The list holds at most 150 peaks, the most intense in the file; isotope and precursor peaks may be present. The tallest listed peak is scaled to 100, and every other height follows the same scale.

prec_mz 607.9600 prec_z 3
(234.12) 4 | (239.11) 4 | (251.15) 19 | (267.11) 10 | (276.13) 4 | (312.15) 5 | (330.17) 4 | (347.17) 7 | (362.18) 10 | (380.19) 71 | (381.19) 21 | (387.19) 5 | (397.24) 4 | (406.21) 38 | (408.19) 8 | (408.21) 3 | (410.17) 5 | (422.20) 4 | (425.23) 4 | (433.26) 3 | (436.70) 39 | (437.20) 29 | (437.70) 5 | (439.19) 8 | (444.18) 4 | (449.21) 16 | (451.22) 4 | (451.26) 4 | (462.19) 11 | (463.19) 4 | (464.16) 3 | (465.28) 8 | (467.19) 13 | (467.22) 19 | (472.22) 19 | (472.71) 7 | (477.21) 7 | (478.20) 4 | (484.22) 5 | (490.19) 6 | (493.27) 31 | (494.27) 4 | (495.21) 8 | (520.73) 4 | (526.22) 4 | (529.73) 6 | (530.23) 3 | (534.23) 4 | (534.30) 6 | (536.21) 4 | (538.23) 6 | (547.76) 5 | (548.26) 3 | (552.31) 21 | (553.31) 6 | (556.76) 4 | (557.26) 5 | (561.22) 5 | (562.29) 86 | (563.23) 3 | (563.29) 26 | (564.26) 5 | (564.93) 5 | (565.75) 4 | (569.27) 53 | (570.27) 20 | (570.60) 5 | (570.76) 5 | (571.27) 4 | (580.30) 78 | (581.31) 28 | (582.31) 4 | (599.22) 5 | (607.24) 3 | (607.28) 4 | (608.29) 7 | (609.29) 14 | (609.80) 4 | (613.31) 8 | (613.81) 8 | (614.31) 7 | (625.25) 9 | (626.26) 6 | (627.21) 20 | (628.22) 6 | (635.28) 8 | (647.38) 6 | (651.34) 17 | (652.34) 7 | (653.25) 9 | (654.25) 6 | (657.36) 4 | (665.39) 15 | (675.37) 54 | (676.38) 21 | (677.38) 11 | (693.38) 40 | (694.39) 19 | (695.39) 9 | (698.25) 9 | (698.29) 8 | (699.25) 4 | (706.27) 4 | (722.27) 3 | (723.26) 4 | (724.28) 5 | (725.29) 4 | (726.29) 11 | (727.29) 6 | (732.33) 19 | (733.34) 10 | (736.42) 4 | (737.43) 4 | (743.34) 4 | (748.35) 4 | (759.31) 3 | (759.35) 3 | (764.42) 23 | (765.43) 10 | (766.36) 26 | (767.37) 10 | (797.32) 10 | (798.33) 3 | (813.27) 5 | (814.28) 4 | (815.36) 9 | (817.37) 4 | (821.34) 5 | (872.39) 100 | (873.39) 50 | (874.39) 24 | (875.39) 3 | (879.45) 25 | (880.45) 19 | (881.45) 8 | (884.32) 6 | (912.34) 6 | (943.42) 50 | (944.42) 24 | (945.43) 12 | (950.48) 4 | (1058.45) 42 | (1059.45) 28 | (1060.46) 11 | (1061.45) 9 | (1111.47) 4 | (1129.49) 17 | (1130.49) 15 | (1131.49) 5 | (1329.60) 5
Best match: IHEISLADAGT(-h2o)YYC(cam)VK, highly likely
Chemical formula: C82H124N20O25S | Monoisotopic mass: 1820.8767 Da | Intensity explained: 73% | Bonds covered: 13 of 15 | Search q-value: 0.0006 | Precursor neutral mass: 1820.858 Da
Marked peaks:
ion	m/z
internal HE-CO	239.11
b2	251.15
internal HE	267.11
b3-H2O	362.18
b3	380.19
b3 isotope	381.19
y3	406.21
y6(2+)	408.19
internal T(-h2o)YY	410.17
y7(2+)	436.70
y7(2+) isotope	437.20
y7(2+) 2nd isotope	437.70
a4	465.28
internal GT(-h2o)YY	467.19
internal HEIS	467.22
y8(2+)	472.22
y8(2+) isotope	472.71
b4	493.27
b4 isotope	494.27
y9-H2O(2+)	520.73
y9(2+)	529.73
y9(2+) isotope	530.23
a5	552.31
a5 isotope	553.31
b5-H2O	562.29
b5-H2O isotope	563.29
y4	569.27
y15(3+)	570.27
y15(3+) isotope	570.60
b5	580.30
b5 isotope	581.31
b5 2nd isotope	582.31
a6	665.39
b6-H2O	675.37
b6-H2O isotope	676.38
b6-H2O 2nd isotope	677.38
b6	693.38
b6 isotope	694.39
b6 2nd isotope	695.39
y5	732.33
a7	736.42
a7 isotope	737.43
b7	764.42
b7 isotope	765.43
y6	815.36
y7	872.39
y7 isotope	873.39
y7 2nd isotope	874.39
b8	879.45
b8 isotope	880.45
b8 2nd isotope	881.45
y8	943.42
y8 isotope	944.42
y8 2nd isotope	945.43
b9	950.48
y9	1058.45
y9 isotope	1059.45
y9 2nd isotope	1060.46
y9 3rd isotope	1061.45
y10-H2O	1111.47
y10	1129.49
y10 isotope	1130.49
y10 2nd isotope	1131.49
y12	1329.60

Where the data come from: Sample conditions: organism: Macaca fascicularis; material: sperm. Proteins were proteolysed with trypsin. What were the spectra measured on? timsTOF Pro.